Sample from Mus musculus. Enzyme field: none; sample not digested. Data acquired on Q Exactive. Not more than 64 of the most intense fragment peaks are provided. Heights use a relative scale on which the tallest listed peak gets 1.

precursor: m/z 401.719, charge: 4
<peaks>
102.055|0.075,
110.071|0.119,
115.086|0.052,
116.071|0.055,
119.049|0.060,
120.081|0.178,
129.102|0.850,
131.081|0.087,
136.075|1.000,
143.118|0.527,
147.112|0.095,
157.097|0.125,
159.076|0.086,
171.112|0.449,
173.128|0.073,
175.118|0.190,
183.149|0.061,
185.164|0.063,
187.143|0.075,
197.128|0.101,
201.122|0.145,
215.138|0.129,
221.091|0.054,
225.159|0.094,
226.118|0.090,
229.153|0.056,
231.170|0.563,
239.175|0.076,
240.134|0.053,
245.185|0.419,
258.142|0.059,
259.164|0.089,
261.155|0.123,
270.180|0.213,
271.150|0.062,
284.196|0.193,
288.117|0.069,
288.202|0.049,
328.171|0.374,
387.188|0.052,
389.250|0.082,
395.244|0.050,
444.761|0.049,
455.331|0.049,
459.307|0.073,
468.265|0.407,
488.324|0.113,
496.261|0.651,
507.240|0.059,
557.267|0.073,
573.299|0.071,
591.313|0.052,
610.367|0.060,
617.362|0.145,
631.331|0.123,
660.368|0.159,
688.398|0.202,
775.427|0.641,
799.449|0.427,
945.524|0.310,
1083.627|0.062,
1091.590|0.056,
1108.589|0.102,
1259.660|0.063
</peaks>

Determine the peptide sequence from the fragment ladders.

Precursor m/z 401.719, charge 4+, neutral mass 1602.847 Da.

Reading the y ions from the C-terminus, with water plus a proton (19.018) as the start:
y1 147.112: +128.094 = K
y2 261.155: +114.043 = N
y3 389.250: +128.095 = K
y4 488.324: +99.074 = V
y5 617.362: +129.038 = E
y6 688.398: +71.036 = A
y7 775.427: +87.029 = S
y9 945.524: +170.097 = a gap, perhaps A + V, or G + L/I
y10 1108.589: +163.065 = Y
Taking the last y ion from MH+ leaves 495.27 = a gap, not read here

With a proton (1.007) as the starting point, the b ladder from the N-terminus reads:
b2 271.150: +270.143 = a gap, perhaps N + R
b3 328.171: +57.021 = G
b5 496.261: +168.090 = a gap, perhaps A + P

So far the sequence reads {270.143}G{168.090}Y{170.097}SAEVKNK, with masses in place of the unread parts.

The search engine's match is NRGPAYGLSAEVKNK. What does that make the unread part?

Gap 270.143 -> NR (270.144)
Gap 168.090 -> PA (168.090)
Gap 170.097 -> GL (170.106)
Calculated mass 1602.848 Da; observed 1602.847 Da.

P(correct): 99%
Identified fragments:
- E immonium, 102.055
- y1-H2O, 129.102
- y2^2, 131.081
- Y immonium, 136.075
- y1, 147.112
- int GPA, 226.118
- int GLS-H2O, 240.134
- int GLS, 258.142
- y2, 261.155
- b2, 271.150
- int SAE, 288.117
- b3, 328.171
- int SAEV, 387.188
- y3, 389.250
- y8^2, 444.761
- a5, 468.265
- y4, 488.324
- b5, 496.261
- y5, 617.362
- y6, 688.398
- y7, 775.427
- y9, 945.524
- y10, 1108.589
- y12-NH3, 1259.660